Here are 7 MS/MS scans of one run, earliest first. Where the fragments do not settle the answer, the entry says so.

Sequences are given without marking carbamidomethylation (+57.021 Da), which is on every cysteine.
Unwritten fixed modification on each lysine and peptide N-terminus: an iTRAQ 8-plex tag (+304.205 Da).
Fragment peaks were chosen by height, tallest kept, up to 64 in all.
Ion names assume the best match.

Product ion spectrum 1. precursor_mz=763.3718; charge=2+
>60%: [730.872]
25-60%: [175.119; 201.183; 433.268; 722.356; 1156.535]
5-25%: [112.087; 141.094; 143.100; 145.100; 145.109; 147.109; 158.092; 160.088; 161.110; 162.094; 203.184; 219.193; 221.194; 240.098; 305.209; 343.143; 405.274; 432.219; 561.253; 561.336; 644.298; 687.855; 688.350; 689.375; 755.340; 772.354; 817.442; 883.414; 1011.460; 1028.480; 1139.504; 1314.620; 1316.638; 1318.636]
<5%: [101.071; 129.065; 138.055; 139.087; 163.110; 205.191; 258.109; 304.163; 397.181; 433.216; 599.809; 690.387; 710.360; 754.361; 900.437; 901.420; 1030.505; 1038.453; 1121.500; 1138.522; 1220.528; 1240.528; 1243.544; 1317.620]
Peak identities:
m/z 175.119: y1 +R
m/z 304.163: y2 +E
m/z 432.219: y3 +Q
m/z 561.253: y4 +E
m/z 433.268: b1 +Q
m/z 561.336: b2 +Q
m/z 689.375: b3 +Q
m/z 817.442: b4 +Q
m/z 158.092: y1-NH3
m/z 644.298: y5-CH4SO
m/z 772.354: y6-CH4SO
m/z 405.274: a1
m/z 730.872: prec-CH4SO++
m/z 754.361: prec-NH3++
m/z 101.071: Imm-Q
m/z 112.087: Imm-R-NH3
m/z 305.209: intact tag
Ranked matches:
1. QQQQM(+15.99)EQER selected as M+1 (99%)

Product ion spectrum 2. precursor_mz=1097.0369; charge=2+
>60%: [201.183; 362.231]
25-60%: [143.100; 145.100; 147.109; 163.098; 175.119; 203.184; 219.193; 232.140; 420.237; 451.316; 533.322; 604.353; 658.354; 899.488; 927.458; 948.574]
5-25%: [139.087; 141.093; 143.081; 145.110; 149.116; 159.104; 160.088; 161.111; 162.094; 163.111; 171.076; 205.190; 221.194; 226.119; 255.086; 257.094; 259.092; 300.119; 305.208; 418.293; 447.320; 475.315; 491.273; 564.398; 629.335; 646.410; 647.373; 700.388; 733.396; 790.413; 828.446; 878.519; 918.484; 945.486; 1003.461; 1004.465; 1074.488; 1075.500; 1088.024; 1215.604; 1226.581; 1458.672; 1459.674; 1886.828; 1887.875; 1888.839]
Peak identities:
m/z 175.119: y1 +R
m/z 232.140: y2 +G
m/z 658.354: y6
m/z 1003.461: y9 +GQC
m/z 1074.488: y10 +A
m/z 1458.672: y14
m/z 362.231: b1 +G
m/z 475.315: b2 +L
m/z 604.353: b3 +E
m/z 733.396: b4 +E
m/z 790.413: b5 +G
m/z 918.484: b6 +Q
m/z 447.320: a2
m/z 1004.465: y9 M+1
m/z 1075.500: y10 M+1
m/z 1459.674: y14 M+1
Ranked matches:
1. GLEEGQAQAGQCPSLEGR selected as M+2 (98%)

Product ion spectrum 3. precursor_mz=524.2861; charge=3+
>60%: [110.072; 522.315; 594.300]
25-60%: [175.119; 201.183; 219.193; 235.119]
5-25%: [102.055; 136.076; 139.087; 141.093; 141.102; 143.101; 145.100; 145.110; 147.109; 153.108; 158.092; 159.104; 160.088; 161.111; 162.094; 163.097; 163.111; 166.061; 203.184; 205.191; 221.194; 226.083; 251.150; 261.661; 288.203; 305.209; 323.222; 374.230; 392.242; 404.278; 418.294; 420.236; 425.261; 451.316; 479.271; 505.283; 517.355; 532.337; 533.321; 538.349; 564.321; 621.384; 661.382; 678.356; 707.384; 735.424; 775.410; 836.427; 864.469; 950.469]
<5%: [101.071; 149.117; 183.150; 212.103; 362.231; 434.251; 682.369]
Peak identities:
m/z 175.119: y1 +R
m/z 288.203: y2 +L
m/z 425.261: y3 +H
m/z 522.315: y4 +P
m/z 261.661: y4++
m/z 621.384: y5 +V
m/z 735.424: y6 +N
m/z 864.469: y7 +E
m/z 392.242: b1 +S
m/z 479.271: b2 +S
m/z 594.300: b3 +D
m/z 707.384: b4 +L
m/z 836.427: b5 +E
m/z 950.469: b6 +N
m/z 158.092: y1-NH3
m/z 505.283: y4-NH3
m/z 235.119: int. PH
m/z 251.150: int. HL
m/z 102.055: Imm-E
m/z 110.072: Imm-H
Ranked matches:
1. SSDLENVPHLR (99%)

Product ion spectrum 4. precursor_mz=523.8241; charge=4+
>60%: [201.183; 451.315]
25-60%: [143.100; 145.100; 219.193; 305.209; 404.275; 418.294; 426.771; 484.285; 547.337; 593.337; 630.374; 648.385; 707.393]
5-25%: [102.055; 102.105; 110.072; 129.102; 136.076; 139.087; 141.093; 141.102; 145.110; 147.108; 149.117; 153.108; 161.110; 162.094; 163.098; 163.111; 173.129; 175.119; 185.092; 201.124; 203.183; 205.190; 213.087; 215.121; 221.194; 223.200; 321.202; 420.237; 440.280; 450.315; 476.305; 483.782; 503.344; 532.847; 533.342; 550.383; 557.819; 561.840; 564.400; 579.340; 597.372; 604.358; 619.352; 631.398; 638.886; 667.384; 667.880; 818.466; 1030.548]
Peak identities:
m/z 451.315: y1 +K
m/z 564.400: y2 +I
m/z 420.237: b1 +D
m/z 426.771: b2++ +K
m/z 484.285: b3++ +D
m/z 557.819: b4++ +F
m/z 593.337: b5++ +A
m/z 707.393: b7++ +ID
m/z 305.209: intact tag
Ranked matches:
1. DKDFAIDIIK selected as M+2 (99%)

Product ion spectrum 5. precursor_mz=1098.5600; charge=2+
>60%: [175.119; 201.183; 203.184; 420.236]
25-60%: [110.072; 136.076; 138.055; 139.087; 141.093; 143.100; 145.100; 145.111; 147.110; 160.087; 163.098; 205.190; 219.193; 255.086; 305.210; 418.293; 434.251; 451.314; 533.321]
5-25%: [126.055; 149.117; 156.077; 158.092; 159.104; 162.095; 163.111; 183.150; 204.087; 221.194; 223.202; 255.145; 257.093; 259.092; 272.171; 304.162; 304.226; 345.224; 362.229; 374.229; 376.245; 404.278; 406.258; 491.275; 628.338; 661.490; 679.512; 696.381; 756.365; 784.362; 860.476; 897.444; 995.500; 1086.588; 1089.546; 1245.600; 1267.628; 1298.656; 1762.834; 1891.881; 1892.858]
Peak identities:
m/z 175.119: y1 +R
m/z 272.171: y2 +P
m/z 1245.600: y11
m/z 1762.834: y16
m/z 434.251: b1 +E
m/z 491.275: b2 +G
m/z 158.092: y1-NH3
m/z 255.145: y2-NH3
m/z 406.258: a1
m/z 1089.546: prec-H2O++
m/z 136.076: Imm-Y
m/z 305.210: intact tag
Ranked matches:
1. EGPYSISVLYGD(-18.01)EEVPR (15%)
2. EGPYSISVLYGDE(-18.01)EVPR (10%)
3. EGPYSISVLYGDEE(-18.01)VPR (10%)

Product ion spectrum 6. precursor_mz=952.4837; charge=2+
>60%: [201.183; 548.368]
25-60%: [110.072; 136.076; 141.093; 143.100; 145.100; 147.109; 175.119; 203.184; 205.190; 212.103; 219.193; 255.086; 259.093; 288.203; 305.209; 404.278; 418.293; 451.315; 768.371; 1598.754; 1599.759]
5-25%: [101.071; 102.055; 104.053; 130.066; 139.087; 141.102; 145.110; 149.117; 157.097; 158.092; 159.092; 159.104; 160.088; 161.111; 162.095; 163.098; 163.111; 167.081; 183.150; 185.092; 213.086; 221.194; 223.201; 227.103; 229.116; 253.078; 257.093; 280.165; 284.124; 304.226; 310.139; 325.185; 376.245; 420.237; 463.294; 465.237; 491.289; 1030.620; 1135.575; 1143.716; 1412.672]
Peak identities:
m/z 175.119: y1 +R
m/z 288.203: y2 +L
m/z 768.371: y6
m/z 1412.672: y12
m/z 491.289: b1 +W
m/z 158.092: y1-NH3
m/z 463.294: a1
m/z 102.055: Imm-E
m/z 104.053: Imm-M
m/z 136.076: Imm-Y
m/z 159.092: Imm-W
Ranked matches:
1. WSTLVEDYGMELR selected as M+1 (70%)

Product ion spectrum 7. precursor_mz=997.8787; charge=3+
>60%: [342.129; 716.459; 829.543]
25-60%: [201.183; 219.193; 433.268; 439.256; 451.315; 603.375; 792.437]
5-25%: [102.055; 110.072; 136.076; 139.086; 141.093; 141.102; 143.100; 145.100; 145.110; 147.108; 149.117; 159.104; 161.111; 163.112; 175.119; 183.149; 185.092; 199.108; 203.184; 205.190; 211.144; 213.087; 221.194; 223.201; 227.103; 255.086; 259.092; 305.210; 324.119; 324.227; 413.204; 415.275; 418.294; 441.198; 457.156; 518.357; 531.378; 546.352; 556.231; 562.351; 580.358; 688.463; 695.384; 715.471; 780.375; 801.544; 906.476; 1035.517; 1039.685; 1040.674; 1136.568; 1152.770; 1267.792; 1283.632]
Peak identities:
m/z 451.315: y1 +K
m/z 580.358: y2 +E
m/z 695.384: y3 +D
m/z 792.437: y4 +P
m/z 906.476: y5 +N
m/z 1035.517: y6 +E
m/z 1136.568: y7 +T
m/z 1283.632: y8 +F
m/z 433.268: b1 +Q
m/z 546.352: b2 +L
m/z 603.375: b3 +G
m/z 716.459: b4 +I
m/z 829.543: b5 +I
m/z 1039.685: b7 +PL
m/z 1152.770: b8 +L
m/z 1267.792: b9 +D
m/z 562.351: y2-H2O
m/z 518.357: a2
m/z 688.463: a4
m/z 801.544: a5
m/z 183.149: int. IP-CO
m/z 185.092: int. DP-CO
m/z 199.108: int. PE-CO
m/z 211.144: int. IP
m/z 213.087: int. DP
m/z 227.103: int. PE
m/z 324.119: int. DPE-H2O
m/z 324.227: int. IIP
m/z 342.129: int. DPE
m/z 439.256: int. PLLD
m/z 441.198: int. PEDV
m/z 457.156: int. DPED
m/z 102.055: Imm-E
m/z 305.210: intact tag
Ranked matches:
1. QLGIIPLLDPEDVFTENPDEK selected as M+1 (99%)

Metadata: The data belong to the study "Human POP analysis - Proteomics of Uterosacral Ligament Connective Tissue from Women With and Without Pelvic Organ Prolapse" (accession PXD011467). Source organism: Homo sapiens. The study looks for proteins that differ in uterosacral ligament connective tissue between women with pelvic organ prolapse and control women. Tissue from four prolapse patients and four controls was labelled with iTRAQ, and the labelled samples were pooled and analysed together; candidates were checked by western blot. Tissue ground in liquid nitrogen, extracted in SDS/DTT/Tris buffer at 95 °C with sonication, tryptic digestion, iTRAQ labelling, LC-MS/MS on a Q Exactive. Experimental condition: material: uterosacral ligament connective tissue. The peptides result from digestion with trypsin. The peptides were measured on Q Exactive.